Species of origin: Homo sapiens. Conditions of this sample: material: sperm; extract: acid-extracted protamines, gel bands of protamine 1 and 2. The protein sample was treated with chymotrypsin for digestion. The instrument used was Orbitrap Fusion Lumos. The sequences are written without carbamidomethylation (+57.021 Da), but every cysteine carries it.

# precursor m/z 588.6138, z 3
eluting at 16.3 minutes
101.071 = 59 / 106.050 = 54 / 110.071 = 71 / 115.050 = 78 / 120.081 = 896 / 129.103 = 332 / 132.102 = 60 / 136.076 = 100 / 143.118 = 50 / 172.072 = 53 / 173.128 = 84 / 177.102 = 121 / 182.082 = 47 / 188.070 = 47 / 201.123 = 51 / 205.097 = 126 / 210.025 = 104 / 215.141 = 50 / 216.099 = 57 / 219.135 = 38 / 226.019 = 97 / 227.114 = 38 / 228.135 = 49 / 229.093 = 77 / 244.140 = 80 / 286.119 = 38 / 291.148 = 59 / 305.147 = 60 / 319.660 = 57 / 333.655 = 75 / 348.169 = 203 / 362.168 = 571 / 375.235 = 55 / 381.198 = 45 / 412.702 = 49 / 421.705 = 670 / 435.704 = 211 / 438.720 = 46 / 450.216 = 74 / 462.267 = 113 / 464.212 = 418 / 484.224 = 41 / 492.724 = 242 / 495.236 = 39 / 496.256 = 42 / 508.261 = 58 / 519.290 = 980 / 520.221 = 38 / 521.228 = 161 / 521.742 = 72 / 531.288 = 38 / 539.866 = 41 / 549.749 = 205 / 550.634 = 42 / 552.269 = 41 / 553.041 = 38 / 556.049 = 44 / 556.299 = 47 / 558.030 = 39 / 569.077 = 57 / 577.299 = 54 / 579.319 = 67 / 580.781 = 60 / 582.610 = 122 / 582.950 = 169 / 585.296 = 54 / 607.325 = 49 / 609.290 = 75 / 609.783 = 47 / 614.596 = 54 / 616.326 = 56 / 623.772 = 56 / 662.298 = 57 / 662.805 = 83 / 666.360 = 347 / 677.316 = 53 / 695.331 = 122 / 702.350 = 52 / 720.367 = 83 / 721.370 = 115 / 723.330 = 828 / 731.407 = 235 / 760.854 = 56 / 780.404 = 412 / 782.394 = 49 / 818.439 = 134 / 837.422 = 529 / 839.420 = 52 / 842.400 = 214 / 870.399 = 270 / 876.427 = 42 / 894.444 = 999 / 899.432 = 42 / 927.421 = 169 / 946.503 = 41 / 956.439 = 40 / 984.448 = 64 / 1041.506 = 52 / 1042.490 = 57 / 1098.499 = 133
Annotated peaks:
132.102 → y1 +L
219.135 → y2 +S
375.235 → y3 +R
462.267 → y4 +S
519.290 → y5 +G
666.360 → y6 +F
780.404 → y8 +GG
837.422 → y9 +G
894.444 → y10 +G
1041.506 → y11 +F
760.854 → y18^2+
244.140 → b2 +SR
381.198 → b3 +H
495.236 → b5 +GG
552.269 → b6 +G
609.290 → b7 +G
305.147 → b7^2+
333.655 → b8^2+ +G
723.330 → b9 +G
362.168 → b9^2+
870.399 → b10 +F
435.704 → b10^2+
927.421 → b11 +G
464.212 → b11^2+
984.448 → b12 +G
492.724 → b12^2+
521.228 → b13^2+ +G
1098.499 → b14 +G
549.749 → b14^2+
201.123 → y2-H2O
876.427 → y10-H2O
438.720 → y10-H2O^2+
227.114 → b2-NH3
695.331 → a9
842.400 → a10
582.610 → parent-H2O^3+
582.950 → parent-NH3^3+
115.050 → int. GG
172.072 → int. GGG
177.102 → int. GF-CO
205.097 → int. GF
229.093 → int. GGGG
110.071 → imm H
120.081 → imm F
Interpretation: SRHGGGGGGFGGGGFGSRSL
Assignment confidence: 0.99
Error: -2.9 ppm | Intensity explained: 68% | Bond coverage: 17 of 19 | Source protein: Keratin, type II cytoskeletal 2 epidermal (KRT2, P35908) | Observed mass: 1762.820 Da | Order not shown by the fragments: S1-R2